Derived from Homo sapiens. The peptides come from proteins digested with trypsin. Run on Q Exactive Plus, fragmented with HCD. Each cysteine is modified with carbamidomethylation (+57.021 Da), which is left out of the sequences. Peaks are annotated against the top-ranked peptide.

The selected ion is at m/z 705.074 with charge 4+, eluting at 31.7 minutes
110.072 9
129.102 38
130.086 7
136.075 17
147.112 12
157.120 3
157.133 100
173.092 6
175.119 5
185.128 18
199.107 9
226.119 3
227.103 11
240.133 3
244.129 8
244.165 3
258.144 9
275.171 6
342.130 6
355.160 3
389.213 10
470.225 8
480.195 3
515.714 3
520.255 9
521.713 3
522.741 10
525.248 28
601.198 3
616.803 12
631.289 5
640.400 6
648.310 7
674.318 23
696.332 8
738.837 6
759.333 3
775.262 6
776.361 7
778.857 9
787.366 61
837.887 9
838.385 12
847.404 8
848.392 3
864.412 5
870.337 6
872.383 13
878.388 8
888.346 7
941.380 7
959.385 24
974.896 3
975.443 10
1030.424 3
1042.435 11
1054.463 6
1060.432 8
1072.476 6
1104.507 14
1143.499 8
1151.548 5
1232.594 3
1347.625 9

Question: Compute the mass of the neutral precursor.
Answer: The m/z less the proton mass (1.00728), all multiplied by 4, is 2816.267 Da.

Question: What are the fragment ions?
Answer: 157.133 = a2; 787.366 = y13²⁺; 129.102 = y1-H2O; 525.248 = y13³⁺; 959.385 = b9; 674.318 = y11²⁺; 185.128 = b2; 1104.507 = y9; 616.803 = y10²⁺; 838.385 = y14²⁺ M+1; 147.112 = y1; 227.103 = int PE; 389.213 = y3; 1347.625 = y11; 110.072 = immonium H; 837.887 = y14²⁺; 258.144 = y2-NH3; 778.857 = y13-NH3²⁺; 199.107 = int TP; 520.255 = y4; 1143.499 = b11; 244.129 = int DK; 470.225 = int PEDK; 878.388 = y23³⁺; 847.404 = y7; 941.380 = b9-H2O; 130.086 = y1-NH3; 648.310 = y5; 776.361 = y6; 173.092 = int AT; 342.130 = int PED; 1072.476 = b10; 738.837 = y12²⁺; 275.171 = y2; 1054.463 = b10-H2O; 631.289 = y5-NH3; 480.195 = b9²⁺; 1232.594 = y10

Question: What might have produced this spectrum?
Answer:
* AIN[Deamidated]SCHTSSLATPEDKEQAQQMNQK (0.90)